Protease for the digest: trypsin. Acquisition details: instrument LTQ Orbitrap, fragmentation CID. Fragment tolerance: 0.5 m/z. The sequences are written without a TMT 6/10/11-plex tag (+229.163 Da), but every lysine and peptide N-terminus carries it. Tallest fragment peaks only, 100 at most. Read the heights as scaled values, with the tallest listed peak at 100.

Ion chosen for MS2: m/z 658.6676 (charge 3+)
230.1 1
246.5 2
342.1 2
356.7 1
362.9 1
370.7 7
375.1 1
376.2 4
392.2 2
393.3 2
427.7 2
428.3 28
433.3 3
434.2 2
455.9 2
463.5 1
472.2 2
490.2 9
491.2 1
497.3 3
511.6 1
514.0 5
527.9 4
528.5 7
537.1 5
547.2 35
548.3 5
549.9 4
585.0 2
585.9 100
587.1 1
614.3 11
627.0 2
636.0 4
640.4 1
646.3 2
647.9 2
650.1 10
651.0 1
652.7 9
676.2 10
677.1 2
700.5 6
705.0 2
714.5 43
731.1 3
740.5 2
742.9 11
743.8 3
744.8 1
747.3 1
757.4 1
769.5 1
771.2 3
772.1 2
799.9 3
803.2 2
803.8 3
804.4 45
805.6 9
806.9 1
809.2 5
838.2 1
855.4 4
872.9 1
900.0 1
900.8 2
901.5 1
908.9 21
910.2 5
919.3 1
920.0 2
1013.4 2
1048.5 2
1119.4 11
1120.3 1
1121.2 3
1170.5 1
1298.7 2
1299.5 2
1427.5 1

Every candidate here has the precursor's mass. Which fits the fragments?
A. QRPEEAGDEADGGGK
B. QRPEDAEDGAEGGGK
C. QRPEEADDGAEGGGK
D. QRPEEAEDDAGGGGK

B
Counting the matched b and y ions gives 14 for A, 29 for B, 24 for C and 16 for D.

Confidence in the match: 0.99
Peak labels: b(8)++ 585.9 | y(7) 804.4 | b(11)++ 714.5 | y(4) 547.2 | b(5)++ 428.3 | b(12)++ 742.9 | y(10) 1119.4 | b(9)++ 614.3 | b(10)++ 650.1 | y(5) 676.2 | p-H2O+++ 652.7 | y(3) 490.2 | y(7) 13C 805.6 | b(7)++ 528.5 | b(4)++ 370.7 | y(4) 13C 548.3 | y(14)++ 809.2 | b(5) 855.4 | y(1) 376.2 | b(2)-NH3 497.3 | y(2) 433.3 | y(13)++ 731.1 | b(13)++ 771.2 | y(5) 13C 677.1 | y(3) 13C 491.2 | y(10) 13C 1120.3